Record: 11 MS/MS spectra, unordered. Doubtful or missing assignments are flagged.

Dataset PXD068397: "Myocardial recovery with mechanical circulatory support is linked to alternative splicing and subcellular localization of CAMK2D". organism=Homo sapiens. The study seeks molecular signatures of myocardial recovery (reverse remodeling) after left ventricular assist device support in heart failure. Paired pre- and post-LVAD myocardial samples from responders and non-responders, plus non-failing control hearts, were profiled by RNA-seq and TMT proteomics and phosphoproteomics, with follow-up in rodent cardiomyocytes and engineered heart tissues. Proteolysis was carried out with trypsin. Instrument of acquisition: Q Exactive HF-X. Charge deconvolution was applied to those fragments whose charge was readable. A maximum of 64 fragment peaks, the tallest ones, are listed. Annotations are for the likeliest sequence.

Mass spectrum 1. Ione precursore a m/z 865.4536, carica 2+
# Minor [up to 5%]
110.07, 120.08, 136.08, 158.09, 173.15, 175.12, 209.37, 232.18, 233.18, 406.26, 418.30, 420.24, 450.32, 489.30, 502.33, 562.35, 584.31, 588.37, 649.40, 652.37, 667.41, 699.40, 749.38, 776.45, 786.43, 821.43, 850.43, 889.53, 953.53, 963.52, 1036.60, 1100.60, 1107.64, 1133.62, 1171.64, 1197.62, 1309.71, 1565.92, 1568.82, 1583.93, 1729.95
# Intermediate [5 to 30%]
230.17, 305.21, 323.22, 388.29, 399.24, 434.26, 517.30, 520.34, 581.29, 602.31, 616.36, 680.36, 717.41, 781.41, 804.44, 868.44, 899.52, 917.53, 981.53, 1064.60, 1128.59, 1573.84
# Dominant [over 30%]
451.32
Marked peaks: 120.08 = F immonium; 305.21 = cleaved tag; 406.26 = a1+; 434.26 = b1+; 451.32 = y1+; 517.30 = b2-CH4SO+; 581.29 = b2+; 584.31 = y2-H2O+; 602.31 = y2+; 616.36 = b3-CH4SO+; 652.37 = a3+; 680.36 = b3+; 717.41 = b4-CH4SO+; 749.38 = y3+; 781.41 = b4+; 804.44 = b5-CH4SO+; 850.43 = b5-H2O+; 868.44 = b5+; 917.53 = b6-CH4SO+; 953.53 = a6+; 963.52 = b6-H2O+; 981.53 = b6+; 1064.60 = b7-CH4SO+; 1100.60 = a7+; 1128.59 = b7+
Proposed sequence: [TMTpro]-EM[Oxidation]VTSLFC[Trioxidation]K[TMTpro] (probable)
Modifications: a TMTpro tag on the N-terminus, oxidation on M2, trioxidation on C8 and a TMTpro tag on K9 | Calculated monoisotopic mass: 1728.8923 Da | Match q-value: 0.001

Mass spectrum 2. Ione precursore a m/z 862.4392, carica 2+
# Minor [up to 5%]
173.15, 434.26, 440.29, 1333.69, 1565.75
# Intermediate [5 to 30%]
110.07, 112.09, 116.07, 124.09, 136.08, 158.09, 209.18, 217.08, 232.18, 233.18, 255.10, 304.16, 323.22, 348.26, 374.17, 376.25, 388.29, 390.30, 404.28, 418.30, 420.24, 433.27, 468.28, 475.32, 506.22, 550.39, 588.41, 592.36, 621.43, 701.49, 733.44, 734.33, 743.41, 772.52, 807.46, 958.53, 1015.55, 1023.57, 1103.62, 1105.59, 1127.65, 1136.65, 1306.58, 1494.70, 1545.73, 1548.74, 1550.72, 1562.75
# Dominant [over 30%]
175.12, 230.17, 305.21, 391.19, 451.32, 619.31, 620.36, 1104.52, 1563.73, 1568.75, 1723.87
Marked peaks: 112.09 = R-NH3 immonium; 158.09 = y1-NH3+; 175.12 = y1+; 304.16 = y2+; 305.21 = cleaved tag; 374.17 = y3-NH3+; 390.30 = a1+; 391.19 = y3+; 418.30 = b1+; 506.22 = y4+; 592.36 = a3+; 619.31 = y5+; 620.36 = b3+; 733.44 = b4+; 734.33 = y6+; 1104.52 = y9+; 1306.58 = y11+; 1333.69 = b9+; 1723.87 = prec+
Proposed sequence: [TMTpro]-ISDLQEDLDSER (secure)
Modifications: a TMTpro tag on the N-terminus | Calculated monoisotopic mass: 1722.8597 Da | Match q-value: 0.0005 | Cleavage: one end was not made by the enzyme

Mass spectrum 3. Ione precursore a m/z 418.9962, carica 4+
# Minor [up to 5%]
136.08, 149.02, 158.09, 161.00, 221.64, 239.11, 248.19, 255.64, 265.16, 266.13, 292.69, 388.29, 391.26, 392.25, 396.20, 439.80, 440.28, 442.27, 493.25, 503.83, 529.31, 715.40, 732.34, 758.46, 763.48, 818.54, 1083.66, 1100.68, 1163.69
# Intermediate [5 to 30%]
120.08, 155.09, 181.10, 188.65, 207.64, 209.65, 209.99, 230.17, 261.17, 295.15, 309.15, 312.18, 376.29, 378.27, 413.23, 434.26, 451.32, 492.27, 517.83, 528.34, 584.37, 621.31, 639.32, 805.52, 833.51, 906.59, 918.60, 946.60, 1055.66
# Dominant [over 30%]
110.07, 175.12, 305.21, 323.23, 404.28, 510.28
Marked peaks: 110.07 = H immonium; 158.09 = y1-NH3+; 175.12 = y1+; 221.64 = b1++; 255.64 = y4++; 295.15 = y2-NH3+; 305.21 = cleaved tag; 312.18 = y2+; 396.20 = y3-NH3+; 413.23 = y3+; 442.27 = b1+; 492.27 = y4-H2O+; 493.25 = y4-NH3+; 510.28 = y4+
Proposed sequence: [TMTpro]-HPRLVPTGPTHR picked at isotope +1 (uncertain)

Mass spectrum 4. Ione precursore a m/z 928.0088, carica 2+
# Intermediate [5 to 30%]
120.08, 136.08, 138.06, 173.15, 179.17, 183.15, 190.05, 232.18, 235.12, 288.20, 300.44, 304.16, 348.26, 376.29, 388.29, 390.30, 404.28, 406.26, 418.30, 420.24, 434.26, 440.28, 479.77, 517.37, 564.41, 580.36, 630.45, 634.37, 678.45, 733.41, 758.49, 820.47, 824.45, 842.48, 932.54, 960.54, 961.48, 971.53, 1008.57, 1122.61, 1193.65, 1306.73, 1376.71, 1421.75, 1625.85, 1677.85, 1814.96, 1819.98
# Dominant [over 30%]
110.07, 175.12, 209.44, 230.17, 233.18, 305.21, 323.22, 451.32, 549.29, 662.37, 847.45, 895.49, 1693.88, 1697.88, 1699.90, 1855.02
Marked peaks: 120.08 = F immonium; 305.21 = cleaved tag; 406.26 = a1+; 434.26 = b1+; 451.32 = y1+; 549.29 = b2+; 634.37 = a3+; 662.37 = b3+; 733.41 = b4+; 824.45 = y4+; 847.45 = b5+; 895.49 = y5+; 932.54 = a6+; 960.54 = b6+; 1008.57 = y6+; 1122.61 = y7+; 1193.65 = y8+; 1306.73 = y9+; 1421.75 = y10+; 1855.02 = prec+
Proposed sequence: [TMTpro]-EDIANLAD[Dehydrated]EFK[TMTpro] (uncertain); alternatively [TMTpro]-EDIANLADE[Dehydrated]FK[TMTpro] (outside chance)
The fragments leave the site open.

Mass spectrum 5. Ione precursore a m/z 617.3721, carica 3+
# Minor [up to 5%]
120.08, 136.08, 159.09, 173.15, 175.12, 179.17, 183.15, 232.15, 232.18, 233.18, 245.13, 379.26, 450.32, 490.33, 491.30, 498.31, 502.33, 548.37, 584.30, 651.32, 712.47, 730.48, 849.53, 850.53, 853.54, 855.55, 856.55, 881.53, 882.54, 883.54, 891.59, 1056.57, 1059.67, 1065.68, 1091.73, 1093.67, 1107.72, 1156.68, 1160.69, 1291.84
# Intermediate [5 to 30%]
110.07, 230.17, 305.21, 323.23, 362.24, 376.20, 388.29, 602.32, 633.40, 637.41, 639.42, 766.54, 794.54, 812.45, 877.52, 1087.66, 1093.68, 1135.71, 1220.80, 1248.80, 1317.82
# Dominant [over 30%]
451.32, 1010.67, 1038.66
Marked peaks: 120.08 = F immonium; 245.13 = PF internal; 305.21 = cleaved tag; 362.24 = b1+; 451.32 = y1+; 584.30 = y2-H2O+; 602.32 = y2+; 766.54 = a2+; 794.54 = b2+; 812.45 = y4+; 891.59 = b3+; 1010.67 = a4+; 1038.66 = b4+; 1056.57 = y6+; 1107.72 = a5+; 1135.71 = b5+; 1220.80 = a6+; 1248.80 = b6+
Proposed sequence: [TMTpro]-GK[TMTpro]PFPIC[Trioxidation]K[TMTpro] (probable)
Modifications: a TMTpro tag on the N-terminus, a TMTpro tag on K2, trioxidation on C7 and a TMTpro tag on K8 | Calculated monoisotopic mass: 1849.0953 Da | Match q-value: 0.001

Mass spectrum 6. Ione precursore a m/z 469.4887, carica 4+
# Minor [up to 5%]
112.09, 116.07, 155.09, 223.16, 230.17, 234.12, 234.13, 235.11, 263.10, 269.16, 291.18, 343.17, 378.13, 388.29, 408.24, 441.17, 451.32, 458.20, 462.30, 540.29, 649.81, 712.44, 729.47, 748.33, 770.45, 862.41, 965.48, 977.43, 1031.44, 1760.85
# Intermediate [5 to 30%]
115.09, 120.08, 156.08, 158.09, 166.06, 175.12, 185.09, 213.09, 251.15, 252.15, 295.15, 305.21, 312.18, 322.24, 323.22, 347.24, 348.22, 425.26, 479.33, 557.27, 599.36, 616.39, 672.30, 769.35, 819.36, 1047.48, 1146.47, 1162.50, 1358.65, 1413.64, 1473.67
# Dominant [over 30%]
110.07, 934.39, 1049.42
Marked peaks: 110.07 = H immonium; 112.09 = R-NH3 immonium; 120.08 = F immonium; 158.09 = y1-NH3+; 175.12 = y1+; 295.15 = y2-NH3+; 305.21 = cleaved tag; 312.18 = y2+; 343.17 = GER internal; 378.13 = DFD internal; 408.24 = y3-NH3+; 425.26 = y3+; 458.20 = DGER internal; 540.29 = y4+; 1358.65 = y11+; 1473.67 = y12+
Proposed sequence: [TMTpro]-PDGERVDFDDIHR (probable)
Modifications: a TMTpro tag on the N-terminus | Calculated monoisotopic mass: 1873.9243 Da | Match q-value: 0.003 | Cleavage: one end was not made by the enzyme

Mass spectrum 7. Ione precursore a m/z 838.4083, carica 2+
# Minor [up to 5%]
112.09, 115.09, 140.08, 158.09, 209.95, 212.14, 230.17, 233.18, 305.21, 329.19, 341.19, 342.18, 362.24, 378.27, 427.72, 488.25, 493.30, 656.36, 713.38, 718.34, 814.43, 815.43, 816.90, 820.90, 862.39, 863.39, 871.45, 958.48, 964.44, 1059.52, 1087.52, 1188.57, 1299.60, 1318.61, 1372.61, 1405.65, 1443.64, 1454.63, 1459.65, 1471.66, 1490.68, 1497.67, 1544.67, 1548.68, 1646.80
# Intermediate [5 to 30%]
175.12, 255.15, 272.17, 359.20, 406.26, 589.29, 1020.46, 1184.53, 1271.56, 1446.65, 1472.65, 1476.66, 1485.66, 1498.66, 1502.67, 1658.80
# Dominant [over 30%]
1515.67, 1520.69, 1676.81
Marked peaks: 112.09 = R-NH3 immonium; 158.09 = y1-NH3+; 175.12 = y1+; 255.15 = y2-NH3+; 272.17 = y2+; 305.21 = cleaved tag; 341.19 = y3-H2O+; 342.18 = y3-NH3+; 359.20 = y3+; 378.27 = a1+; 406.26 = b1+; 488.25 = y4+; 493.30 = b2+; 589.29 = y5+; 656.36 = b3+; 713.38 = b4+; 718.34 = y6+; 814.43 = b5+; 815.43 = b5+ iso1; 862.39 = y8+; 871.45 = b6+; 958.48 = b7+; 1020.46 = y10+; 1059.52 = a8+; 1087.52 = b8+; 1188.57 = b9+; 1299.60 = b10-H2O+
Proposed sequence: [TMTpro]-TSYGTGSETESPR (secure)
Modifications: a TMTpro tag on the N-terminus | Calculated monoisotopic mass: 1674.8021 Da | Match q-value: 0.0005 | Cleavage: one end was not made by the enzyme

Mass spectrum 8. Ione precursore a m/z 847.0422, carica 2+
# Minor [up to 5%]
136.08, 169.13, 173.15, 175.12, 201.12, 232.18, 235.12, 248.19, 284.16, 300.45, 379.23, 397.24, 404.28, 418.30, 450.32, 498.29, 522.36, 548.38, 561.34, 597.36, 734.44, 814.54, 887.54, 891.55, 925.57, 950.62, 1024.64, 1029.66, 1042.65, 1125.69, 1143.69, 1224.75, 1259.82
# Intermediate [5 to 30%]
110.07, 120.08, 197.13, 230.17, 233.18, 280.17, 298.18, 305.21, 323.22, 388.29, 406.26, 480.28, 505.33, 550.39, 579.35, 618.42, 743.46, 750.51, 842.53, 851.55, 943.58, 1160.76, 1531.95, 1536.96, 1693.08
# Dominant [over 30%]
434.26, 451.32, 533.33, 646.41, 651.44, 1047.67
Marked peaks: 169.13 = PV-CO internal; 197.13 = PV internal; 201.12 = VT internal; 280.17 = PVT-H2O internal; 298.18 = PVT internal; 305.21 = cleaved tag; 397.24 = PVTV internal; 406.26 = a1+; 434.26 = b1+; 451.32 = y1+; 498.29 = PVTVT internal; 505.33 = a2+; 533.33 = b2+; 550.39 = y2+; 597.36 = PVTVTV internal; 618.42 = a3+; 646.41 = b3+; 651.44 = y3+; 743.46 = b4+; 750.51 = y4+; 814.54 = a5+; 842.53 = b5+; 851.55 = y5+; 925.57 = b6-H2O+; 943.58 = b6+; 950.62 = y6+; 1024.64 = b7-H2O+; 1029.66 = y7-H2O+; 1042.65 = b7+; 1047.67 = y7+; 1125.69 = b8-H2O+; 1143.69 = b8+; 1160.76 = y8+; 1224.75 = b9-H2O+; 1259.82 = y9+; 1693.08 = prec+
Proposed sequence: [TMTpro]-EVIPVTVTVK[TMTpro] (secure)
Modifications: a TMTpro tag on the N-terminus and a TMTpro tag on K10 | Calculated monoisotopic mass: 1692.0683 Da | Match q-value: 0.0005 | Cleavage: one end was not made by the enzyme

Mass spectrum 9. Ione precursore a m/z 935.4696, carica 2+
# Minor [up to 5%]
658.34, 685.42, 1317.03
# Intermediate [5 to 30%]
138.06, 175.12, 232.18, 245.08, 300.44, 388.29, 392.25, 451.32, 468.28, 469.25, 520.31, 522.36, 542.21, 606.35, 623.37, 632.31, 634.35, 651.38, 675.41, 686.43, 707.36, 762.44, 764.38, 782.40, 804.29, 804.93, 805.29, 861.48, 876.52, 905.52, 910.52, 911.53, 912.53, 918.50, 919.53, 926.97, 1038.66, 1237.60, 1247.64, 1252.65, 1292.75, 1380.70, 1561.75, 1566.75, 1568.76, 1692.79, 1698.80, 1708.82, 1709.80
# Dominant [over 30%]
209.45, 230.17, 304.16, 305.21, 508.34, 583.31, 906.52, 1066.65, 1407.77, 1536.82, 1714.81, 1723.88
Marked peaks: 245.08 = y2-H2O+; 305.21 = cleaved tag; 392.25 = b1+; 520.31 = b2+; 542.21 = PEDEA internal; 606.35 = a3+; 634.35 = b3+; 675.41 = QNK[TMTpro] internal; 804.29 = y7+; 926.97 = prec-NH3++; 1038.66 = a4+; 1066.65 = b4+; 1292.75 = b6+; 1407.77 = b7+; 1536.82 = b8+
Proposed sequence: [TMTpro]-SQNK[TMTpro]PEDEADE (secure)
Modifications: a TMTpro tag on the N-terminus and a TMTpro tag on K4 | Calculated monoisotopic mass: 1868.9249 Da | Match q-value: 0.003 | Cleavage: one end was not made by the enzyme

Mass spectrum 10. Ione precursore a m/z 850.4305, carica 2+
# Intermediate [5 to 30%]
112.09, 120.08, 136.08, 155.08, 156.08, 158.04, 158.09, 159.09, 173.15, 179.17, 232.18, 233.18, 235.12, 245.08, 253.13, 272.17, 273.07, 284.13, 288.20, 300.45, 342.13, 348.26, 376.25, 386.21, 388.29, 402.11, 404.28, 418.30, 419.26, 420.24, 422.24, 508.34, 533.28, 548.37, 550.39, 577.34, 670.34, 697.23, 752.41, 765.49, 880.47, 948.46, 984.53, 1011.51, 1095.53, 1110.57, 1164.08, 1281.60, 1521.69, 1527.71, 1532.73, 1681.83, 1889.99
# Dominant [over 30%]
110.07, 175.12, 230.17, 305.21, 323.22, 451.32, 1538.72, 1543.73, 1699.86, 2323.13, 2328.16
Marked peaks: 112.09 = R-NH3 immonium; 120.08 = F immonium; 158.09 = y1-NH3+; 159.09 = W immonium; 175.12 = y1+; 305.21 = cleaved tag; 419.26 = b1+; 577.34 = a2+; 752.41 = b3+; 880.47 = b4+; 948.46 = y8+; 1011.51 = b5+; 1095.53 = y9+; 1110.57 = b6+; 1281.60 = y10+; 1699.86 = prec+
Proposed sequence: [TMTpro]-NWFQMVSAQER (probable)
Modifications: a TMTpro tag on the N-terminus | Calculated monoisotopic mass: 1698.8473 Da | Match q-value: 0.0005 | Cleavage: one end was not made by the enzyme

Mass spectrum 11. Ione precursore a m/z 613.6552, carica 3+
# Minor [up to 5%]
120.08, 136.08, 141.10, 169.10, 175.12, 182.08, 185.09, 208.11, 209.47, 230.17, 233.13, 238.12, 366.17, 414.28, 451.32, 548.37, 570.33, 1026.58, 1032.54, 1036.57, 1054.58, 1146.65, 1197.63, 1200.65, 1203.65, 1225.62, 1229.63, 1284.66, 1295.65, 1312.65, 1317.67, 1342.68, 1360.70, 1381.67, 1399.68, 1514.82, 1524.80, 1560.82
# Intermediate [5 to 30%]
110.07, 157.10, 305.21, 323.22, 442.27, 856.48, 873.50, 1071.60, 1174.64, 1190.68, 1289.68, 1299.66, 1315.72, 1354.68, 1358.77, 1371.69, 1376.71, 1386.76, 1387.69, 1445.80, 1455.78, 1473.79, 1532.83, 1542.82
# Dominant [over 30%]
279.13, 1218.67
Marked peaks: 175.12 = y1+; 305.21 = cleaved tag; 1146.65 = a7+; 1174.64 = b7+; 1289.68 = b8+; 1376.71 = b9+; 1387.69 = y12-NH3+
Proposed sequence: [TMTpro]-EEERRLGDSSLSR picked at isotope +1 (uncertain)